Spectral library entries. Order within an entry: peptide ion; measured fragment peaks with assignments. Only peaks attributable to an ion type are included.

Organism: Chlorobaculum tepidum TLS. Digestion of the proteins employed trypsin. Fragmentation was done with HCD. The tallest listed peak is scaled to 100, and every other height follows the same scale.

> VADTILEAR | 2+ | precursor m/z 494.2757
BEGIN PEAKS
817.441; 100 <y7>
888.478; 70 <y8>
488.283; 50 <y4>
702.414; 42 <y6>
246.156; 39 <y2>
601.366; 37 <y5>
375.198; 16 <y3>
870.468; 12 <y8-H2O>
286.139; 11 <b3>
799.433; 10 <y7-H2O>
END PEAKS
Confidence in the match: 0.99

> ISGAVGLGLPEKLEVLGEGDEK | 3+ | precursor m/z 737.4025
BEGIN PEAKS
1442.736; 100 <y13>
634.268; 58 <y6>
258.145; 54 <b3>
240.134; 52 <b3-H2O>
721.872; 47 <y13++>
228.134; 44 <internal GAV>
747.352; 42 <y7>
891.976; 38 <y17++>
201.123; 36 <b2>
1088.547; 36 <y10>
216.098; 35 <internal SGA>
276.156; 29 <y2>
355.198; 28 <internal PEK>
301.187; 28 <a4>
329.182; 27 <b4>
315.166; 27 <internal SGAV>
448.204; 26 <y4>
1049.057; 25 <y21++>
846.419; 25 <y8>
975.463; 23 <y9>
941.508; 20 <y18++>
227.102; 20 <internal PE>
696.393; 19 <internal PEKLEV>
1005.539; 18 <y20++>
1216.640; 17 <y11>
1613.844; 17 <y15 isotope>
485.273; 13 <b6>
199.108; 13 <internal PE-CO>
183.113; 12 <b2-H2O>
806.924; 11 <y15++>
597.324; 10 <internal PEKLE>
1612.843; 10 <y15>
341.218; 10 <internal AVGL>
1345.690; 10 <y12>
285.155; 8 <internal GAVG>
637.367; 8 <b8-H2O>
655.375; 8 <b8>
863.464; 8 <y16++>
778.415; 8 <y14++>
467.261; 7 <b6-H2O>
457.277; 7 <a6>
END PEAKS
Confidence in the match: 0.99

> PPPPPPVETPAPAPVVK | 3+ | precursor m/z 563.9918
BEGIN PEAKS
610.393; 100 <y6>
442.303; 59 <y4>
778.483; 50 <y8>
292.166; 47 <b3>
811.436; 31 <b8>
389.218; 28 <b4>
617.330; 23 <internal PPPPVE>
488.287; 23 <internal PPPPV>
681.431; 21 <y7>
195.113; 17 <b2>
682.392; 16 <b7>
389.745; 16 <y8++>
912.484; 16 <b9>
365.219; 15 <internal PAPV>
296.197; 13 <internal PVV>
464.288; 12 <internal PAPVV>
305.700; 12 <y6++>
266.149; 11 <internal PAP>
486.272; 10 <b5>
391.234; 10 <internal PPPV>
294.182; 10 <internal PPV>
246.181; 10 <y2>
423.225; 9 <internal PPVE>
END PEAKS
Confidence in the match: 0.99